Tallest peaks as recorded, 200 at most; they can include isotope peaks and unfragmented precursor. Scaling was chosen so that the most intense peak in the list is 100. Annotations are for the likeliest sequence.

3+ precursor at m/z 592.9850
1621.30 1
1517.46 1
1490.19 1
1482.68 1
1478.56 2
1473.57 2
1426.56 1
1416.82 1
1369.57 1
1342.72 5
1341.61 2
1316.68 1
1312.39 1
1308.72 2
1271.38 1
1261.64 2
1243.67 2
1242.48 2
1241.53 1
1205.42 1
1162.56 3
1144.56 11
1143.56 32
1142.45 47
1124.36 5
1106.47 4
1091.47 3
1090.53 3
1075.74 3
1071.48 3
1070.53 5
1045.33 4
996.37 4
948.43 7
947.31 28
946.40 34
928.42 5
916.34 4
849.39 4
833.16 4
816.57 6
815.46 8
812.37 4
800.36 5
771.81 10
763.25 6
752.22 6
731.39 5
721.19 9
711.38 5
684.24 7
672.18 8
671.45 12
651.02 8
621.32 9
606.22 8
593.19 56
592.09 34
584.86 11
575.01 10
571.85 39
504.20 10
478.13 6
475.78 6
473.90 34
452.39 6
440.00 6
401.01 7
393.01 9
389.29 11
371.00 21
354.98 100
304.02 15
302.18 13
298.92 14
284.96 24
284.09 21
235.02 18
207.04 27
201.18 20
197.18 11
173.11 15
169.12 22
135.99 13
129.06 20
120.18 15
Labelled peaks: y10 (1142.45); y10²⁺ (571.85); y8 (946.40); y8²⁺ (473.90); y10 13C (1143.56); a2 (207.04); y1-H2O (129.06); b2 (235.02); b3-H2O or y5²⁺ (304.02); imm. F (120.18); y14²⁺ (771.81); y11²⁺ (621.32); y6 (721.19); y15²⁺ (815.46); y12²⁺ (672.18); y5 (606.22); y12 (1342.72); b9 (928.42); y7 (849.39); y9 (1045.33); y11 (1241.53)
Best candidate: FSSITVPVPKDTQTEK
Conf.: high
Mods: none
Chemical formula: C79H129N19O27
Calculated monoisotopic mass: 1775.9305 Da
Precursor error: +1.5 ppm
Share of listed intensity explained: 36%
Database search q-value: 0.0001
Measured neutral mass: 1775.933 Da
Order taken from the database: S3-I4, T12-K16

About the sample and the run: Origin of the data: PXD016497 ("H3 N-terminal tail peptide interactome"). The sample was sourced from Xenopus laevis. Sample conditions: material: egg extract; extract: biotinylated H3.3 N-terminal tail peptide pull-down, streptavidin beads. Proteolysis was carried out with trypsin. Spectra were recorded on Orbitrap Fusion using HCD fragmentation. Fragments were measured at unit resolution, so match them within 0.5 m/z.